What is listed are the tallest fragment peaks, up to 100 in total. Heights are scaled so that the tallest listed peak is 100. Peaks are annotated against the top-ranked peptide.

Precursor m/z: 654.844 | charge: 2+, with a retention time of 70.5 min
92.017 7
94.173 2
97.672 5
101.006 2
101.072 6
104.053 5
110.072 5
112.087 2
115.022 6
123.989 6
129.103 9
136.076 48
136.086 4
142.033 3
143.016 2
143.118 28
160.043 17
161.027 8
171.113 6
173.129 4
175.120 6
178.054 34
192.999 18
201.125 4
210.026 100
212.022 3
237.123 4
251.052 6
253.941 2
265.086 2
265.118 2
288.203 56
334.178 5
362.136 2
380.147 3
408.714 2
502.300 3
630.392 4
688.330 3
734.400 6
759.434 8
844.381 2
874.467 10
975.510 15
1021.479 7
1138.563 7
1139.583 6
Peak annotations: 175.120 (y1 +R) | 288.203 (y2 +L) | 502.300 (y4 +VD) | 630.392 (y5 +K) | 759.434 (y6 +E) | 874.467 (y7 +D) | 975.510 (y8 +T) | 1138.563 (y9 +Y) | 171.113 (b2 +GI) | 334.178 (b3 +Y) | 1021.479 (b9) | 143.118 (a2) | 237.123 (int(YT-CO)) | 265.118 (int(YT)) | 362.136 (int(YTD-H2O)) | 380.147 (int(YTD)) | 112.087 (immonium R-NH3) | 136.076 (immonium Y)
Putative peptide: GIYTDEKVDLR
Conf.: 99%
PTMs: none | Elemental formula: C57H93N15O20 | Monoisotopic mass: 1307.6721 Da | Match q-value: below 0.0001 | Neutral mass: 1307.673 Da

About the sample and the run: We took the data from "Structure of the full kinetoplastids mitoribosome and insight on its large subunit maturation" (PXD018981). Species listed for the study: Leishmania tarentolae and Trypanosoma cruzi cruzi. The protease used was trypsin. Instrument for these spectra: Q Exactive.